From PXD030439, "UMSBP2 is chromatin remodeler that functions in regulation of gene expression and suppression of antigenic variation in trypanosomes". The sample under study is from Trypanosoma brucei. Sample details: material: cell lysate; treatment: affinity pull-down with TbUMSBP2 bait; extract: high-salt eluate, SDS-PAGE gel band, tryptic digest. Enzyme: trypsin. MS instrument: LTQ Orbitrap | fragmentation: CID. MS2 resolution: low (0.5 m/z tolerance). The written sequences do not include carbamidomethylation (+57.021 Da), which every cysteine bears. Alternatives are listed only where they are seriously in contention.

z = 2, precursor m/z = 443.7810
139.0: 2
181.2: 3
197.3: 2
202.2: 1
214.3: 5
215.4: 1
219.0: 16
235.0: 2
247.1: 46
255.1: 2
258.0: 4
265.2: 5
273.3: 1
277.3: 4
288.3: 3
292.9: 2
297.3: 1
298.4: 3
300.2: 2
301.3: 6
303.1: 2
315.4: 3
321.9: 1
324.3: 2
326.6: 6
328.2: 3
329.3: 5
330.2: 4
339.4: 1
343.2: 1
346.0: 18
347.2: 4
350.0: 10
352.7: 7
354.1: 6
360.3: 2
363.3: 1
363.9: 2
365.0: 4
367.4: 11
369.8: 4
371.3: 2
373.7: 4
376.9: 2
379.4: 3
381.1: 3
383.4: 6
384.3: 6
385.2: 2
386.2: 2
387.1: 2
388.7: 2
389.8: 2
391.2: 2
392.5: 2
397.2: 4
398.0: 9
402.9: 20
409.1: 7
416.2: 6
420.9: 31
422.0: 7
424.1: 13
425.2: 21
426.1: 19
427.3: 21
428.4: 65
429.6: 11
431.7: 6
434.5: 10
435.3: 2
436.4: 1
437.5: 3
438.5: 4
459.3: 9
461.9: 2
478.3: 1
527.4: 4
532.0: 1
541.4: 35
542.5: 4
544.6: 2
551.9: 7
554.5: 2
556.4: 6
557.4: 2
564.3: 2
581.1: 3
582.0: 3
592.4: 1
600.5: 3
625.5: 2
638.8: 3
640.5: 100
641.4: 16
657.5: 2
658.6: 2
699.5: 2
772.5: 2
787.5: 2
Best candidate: VFVLPVGR (0.95)
Modifications: none
Molecular formula: C43H71N11O9
Calculated monoisotopic mass: 885.5436 Da
Mass error: +4.3 ppm
Explained intensity: 45%
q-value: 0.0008
Precursor neutral mass: 885.547 Da
Residues whose order the peaks leave open: V1-F2, V6-R8
Assigned peaks: 219.0 (a2); 247.1 (b2); 328.2 (b3-H2O); 346.0 (b3); 428.4 (y4); 429.6 (y4 isotope); 459.3 (b4); 541.4 (y5); 542.5 (y5 isotope); 556.4 (b5); 557.4 (b5 isotope); 640.5 (y6); 641.4 (y6 isotope)